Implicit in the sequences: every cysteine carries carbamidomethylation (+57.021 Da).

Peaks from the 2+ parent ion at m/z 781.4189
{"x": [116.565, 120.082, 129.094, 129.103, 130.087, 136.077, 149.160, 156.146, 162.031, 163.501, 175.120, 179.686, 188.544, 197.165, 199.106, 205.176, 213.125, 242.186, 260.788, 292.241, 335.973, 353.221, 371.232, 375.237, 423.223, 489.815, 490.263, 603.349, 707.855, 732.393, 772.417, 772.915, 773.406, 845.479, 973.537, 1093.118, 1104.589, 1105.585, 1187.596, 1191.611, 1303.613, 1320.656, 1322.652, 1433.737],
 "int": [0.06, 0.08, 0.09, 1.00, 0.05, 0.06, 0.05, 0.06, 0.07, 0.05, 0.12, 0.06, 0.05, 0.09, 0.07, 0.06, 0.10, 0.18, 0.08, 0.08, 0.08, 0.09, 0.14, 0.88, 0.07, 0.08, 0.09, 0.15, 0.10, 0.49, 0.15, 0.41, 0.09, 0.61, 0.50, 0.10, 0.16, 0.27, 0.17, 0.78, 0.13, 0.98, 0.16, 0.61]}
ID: KLESMQLELDSLR - 0.99
Molecular formula: C66H116N18O23S | Precursor mass error: +3.3 ppm | Share of listed intensity explained: 65% | Bonds covered: 10 of 12 | Protein match: Coiled-coil domain-containing protein 183 (CCDC183, Q5T5S1) | Protein positions: 120-132
Fragment matches: y1 175.120; b2 242.186; b3-H2O 353.221; b3 371.232; y3 375.237; y4 490.263; y5 603.349; y6 732.393; prec-H2O(2+) 772.417; prec-NH3(2+) 772.915; y7 845.479; y8 973.537; b10 1187.596; y10 1191.611; y11 1320.656; y12 1433.737

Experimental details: Sample: Homo sapiens. Fragmentation by HCD.